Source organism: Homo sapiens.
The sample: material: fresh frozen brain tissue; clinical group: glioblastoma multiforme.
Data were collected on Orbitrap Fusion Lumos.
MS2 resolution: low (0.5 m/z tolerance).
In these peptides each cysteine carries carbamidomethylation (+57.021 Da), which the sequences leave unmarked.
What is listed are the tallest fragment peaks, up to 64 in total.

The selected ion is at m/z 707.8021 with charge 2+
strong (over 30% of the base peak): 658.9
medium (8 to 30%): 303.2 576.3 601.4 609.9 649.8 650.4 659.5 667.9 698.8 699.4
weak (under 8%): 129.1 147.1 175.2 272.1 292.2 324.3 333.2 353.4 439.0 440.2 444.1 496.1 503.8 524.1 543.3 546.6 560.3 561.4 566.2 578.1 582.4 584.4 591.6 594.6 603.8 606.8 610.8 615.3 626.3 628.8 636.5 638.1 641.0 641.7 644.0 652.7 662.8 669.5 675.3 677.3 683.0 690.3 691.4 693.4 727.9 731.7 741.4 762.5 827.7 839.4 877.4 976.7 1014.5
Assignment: DRS(ph)VSVDSGEQR - 0.98
Matched intensity: 49%; Organism: Homo sapiens
Annotated peaks: [(175.2, "y1 +R"), (303.2, "y2 +Q"), (576.3, "y5 +SGE"), (691.4, "y6 +D"), (877.4, "y8 +SV"), (650.4, "y11++ +RS(ph)V"), (272.1, "b2 +DR"), (839.4, "b7"), (601.4, "y11-H3PO4++"), (440.2, "b4-H3PO4"), (626.3, "b6-H3PO4"), (741.4, "b7-H3PO4"), (1014.5, "b10-H3PO4"), (658.9, "precursor-H3PO4++"), (698.8, "precursor-H2O++")]